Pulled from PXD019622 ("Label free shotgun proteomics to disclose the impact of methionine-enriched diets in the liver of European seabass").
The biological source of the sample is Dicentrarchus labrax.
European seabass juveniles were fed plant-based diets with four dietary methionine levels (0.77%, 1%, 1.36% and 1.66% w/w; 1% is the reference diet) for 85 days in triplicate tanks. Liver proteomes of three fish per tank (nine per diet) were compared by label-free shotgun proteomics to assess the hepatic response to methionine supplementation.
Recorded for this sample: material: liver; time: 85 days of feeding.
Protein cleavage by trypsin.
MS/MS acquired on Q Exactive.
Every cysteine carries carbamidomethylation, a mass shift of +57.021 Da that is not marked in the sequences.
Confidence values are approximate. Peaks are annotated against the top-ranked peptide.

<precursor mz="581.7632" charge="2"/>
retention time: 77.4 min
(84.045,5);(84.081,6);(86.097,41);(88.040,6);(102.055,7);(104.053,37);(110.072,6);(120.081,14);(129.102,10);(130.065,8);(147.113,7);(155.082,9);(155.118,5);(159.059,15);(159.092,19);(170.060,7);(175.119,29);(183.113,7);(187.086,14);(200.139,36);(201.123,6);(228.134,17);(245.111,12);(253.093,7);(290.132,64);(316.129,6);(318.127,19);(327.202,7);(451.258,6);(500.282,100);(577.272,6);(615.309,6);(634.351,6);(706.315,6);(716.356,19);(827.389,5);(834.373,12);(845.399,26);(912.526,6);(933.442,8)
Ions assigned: 84.045 is imm(E-H2O) | 86.097 is imm(L/I) | 88.040 is imm(D) | 102.055 is imm(E) | 104.053 is imm(M) | 159.092 is imm(W) | 175.119 is y1 | 290.132 is a2 | 316.129 is internal WE | 318.127 is b2 | 500.282 is y4 | 615.309 is y5 | 716.356 is y6 | 827.389 is y7-H2O | 845.399 is y7
Sequence: MWETDPLDR
How sure: 0.99
Chemical formula: C50H75N13O17S; Calculated mass: 1161.5125 Da; Precursor error: -0.5 ppm; Cleavages seen: 5 of 8; Neutral mass: 1161.512 Da; Residues whose order the peaks leave open: M1-W2, P6-D8